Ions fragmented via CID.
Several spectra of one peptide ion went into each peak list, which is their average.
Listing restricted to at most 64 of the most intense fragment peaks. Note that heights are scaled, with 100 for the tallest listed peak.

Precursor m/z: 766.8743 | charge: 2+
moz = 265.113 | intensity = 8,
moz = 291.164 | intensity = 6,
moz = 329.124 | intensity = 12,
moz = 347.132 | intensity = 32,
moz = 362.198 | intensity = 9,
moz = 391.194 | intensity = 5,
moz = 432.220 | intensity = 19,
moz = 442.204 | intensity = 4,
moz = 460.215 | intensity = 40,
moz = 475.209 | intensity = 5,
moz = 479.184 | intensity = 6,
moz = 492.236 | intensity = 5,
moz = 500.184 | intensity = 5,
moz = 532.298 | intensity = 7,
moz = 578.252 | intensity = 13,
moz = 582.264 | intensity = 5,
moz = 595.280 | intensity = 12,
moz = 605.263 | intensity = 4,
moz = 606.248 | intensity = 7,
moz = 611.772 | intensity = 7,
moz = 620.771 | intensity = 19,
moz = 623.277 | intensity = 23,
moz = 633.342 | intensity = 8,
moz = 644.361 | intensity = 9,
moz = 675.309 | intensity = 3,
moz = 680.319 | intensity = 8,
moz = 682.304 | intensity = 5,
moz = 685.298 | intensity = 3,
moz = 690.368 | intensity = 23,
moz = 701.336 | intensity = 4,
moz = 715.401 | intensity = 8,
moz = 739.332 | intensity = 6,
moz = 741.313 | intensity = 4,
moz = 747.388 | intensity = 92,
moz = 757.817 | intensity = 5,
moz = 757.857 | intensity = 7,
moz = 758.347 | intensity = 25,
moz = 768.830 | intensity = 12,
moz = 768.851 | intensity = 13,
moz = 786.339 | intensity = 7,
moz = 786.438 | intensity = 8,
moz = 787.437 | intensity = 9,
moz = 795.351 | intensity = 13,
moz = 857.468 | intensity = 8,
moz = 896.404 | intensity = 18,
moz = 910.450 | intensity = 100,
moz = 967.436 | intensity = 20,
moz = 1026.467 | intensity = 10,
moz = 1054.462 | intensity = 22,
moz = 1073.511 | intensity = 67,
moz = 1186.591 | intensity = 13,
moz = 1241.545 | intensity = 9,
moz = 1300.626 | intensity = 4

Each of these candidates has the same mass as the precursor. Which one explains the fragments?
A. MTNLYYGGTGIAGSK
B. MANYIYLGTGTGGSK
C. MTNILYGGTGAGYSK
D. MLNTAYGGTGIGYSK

A

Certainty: secure
Assigned peaks: 910.450 is y(10), 747.388 is y(9), 1073.511 is y(11), 460.215 is b(4), 347.132 is b(3), 758.347 is precursor-NH3(2+), 623.277 is b(5), 690.368 is y(8), 432.220 is a(4), 1186.591 is y(12), 329.124 is b(3)-H2O, 595.280 is a(5), 362.198 is y(4), 633.342 is y(7), 532.298 is y(6), 757.857 is precursor-H2O(2+), 786.339 is b(6), 606.248 is b(5)-NH3, 291.164 is y(3), 492.236 is internal-TNLY, 391.194 is internal-NLY, 1300.626 is y(13), 605.263 is b(5)-H2O, 701.336 is y(14)(2+), 442.204 is b(4)-H2O